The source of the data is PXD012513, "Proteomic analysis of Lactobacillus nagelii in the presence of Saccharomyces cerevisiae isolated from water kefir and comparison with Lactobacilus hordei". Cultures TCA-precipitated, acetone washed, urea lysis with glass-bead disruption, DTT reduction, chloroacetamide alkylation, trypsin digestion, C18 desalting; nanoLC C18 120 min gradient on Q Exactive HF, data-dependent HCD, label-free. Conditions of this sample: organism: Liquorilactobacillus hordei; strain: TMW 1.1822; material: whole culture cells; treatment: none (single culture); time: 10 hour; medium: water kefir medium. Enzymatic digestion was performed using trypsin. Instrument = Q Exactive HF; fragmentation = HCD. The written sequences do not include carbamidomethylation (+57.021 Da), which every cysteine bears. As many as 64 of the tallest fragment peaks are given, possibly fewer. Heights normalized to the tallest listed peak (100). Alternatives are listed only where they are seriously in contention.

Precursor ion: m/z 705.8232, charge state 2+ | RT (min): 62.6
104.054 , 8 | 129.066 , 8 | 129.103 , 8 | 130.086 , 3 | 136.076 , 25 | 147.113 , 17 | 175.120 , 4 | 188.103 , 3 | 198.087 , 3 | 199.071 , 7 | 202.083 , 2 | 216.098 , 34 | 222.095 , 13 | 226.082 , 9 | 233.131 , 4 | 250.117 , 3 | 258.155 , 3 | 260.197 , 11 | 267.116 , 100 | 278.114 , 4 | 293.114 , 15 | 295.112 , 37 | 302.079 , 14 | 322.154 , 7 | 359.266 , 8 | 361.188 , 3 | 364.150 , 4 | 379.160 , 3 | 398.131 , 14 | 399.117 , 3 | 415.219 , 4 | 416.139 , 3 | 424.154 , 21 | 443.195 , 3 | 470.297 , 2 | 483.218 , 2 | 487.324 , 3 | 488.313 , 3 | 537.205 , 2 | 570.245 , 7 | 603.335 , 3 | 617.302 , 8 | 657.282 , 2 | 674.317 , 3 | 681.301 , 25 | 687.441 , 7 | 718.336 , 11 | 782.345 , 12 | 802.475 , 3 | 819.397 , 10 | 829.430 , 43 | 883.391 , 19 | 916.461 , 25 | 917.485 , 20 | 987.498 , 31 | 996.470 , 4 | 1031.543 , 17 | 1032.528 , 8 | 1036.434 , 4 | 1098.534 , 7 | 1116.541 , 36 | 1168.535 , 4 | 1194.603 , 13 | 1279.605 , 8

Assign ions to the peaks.
147.113 y1 | 260.197 y2 | 359.266 y3 | 488.313 y4 | 603.335 y5 | 829.430 y7 | 415.219 y7^2 | 916.461 y8 | 987.498 y9 | 1116.541 y10 | 1279.605 y11 | 295.112 b2 | 424.154 b3 | 129.103 y1-H2O | 130.086 y1-NH3 | 470.297 y4-H2O | 1098.534 y10-H2O | 267.116 a2 | 293.114 internal YE | 364.150 internal YEA | 104.054 immonium M | 136.076 immonium Y

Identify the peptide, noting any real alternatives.
MYEASPEDEVLK (near certain)
Probable second peptide in the scan: ENGDITTPFDM[+15.9949]R (2+), giving 175.120 y1 | 322.154 y2 | 416.139 b4 | 681.301 y5 | 782.345 y6 | 883.391 y7 | 1168.535 y10